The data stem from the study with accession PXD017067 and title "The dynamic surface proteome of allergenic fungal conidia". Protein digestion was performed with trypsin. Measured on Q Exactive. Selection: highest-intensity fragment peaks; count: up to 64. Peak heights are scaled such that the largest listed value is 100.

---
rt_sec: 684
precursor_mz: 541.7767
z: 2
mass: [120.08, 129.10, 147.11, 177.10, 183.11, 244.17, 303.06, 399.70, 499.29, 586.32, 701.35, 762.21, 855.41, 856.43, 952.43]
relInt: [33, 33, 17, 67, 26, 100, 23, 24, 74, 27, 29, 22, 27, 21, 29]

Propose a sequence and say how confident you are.
INGPDSPGTPK, 0.99

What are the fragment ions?
244.17 is y2; 499.29 is y5; 129.10 is y1-18; 952.43 is y10-17; 701.35 is y7; 855.41 is y9; 586.32 is y6; 399.70 is y8^2+; 147.11 is y1

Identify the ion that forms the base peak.
The signal at m/z 244.17 corresponds to y2, namely the last 2 residues (PK), charge 1+.

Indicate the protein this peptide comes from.
Dipeptidyl-peptidase 5 (AFUA_2G09030, P0C959, Aspergillus fumigatus), residues 274 to 284; it is shared, with other genes numbering 1.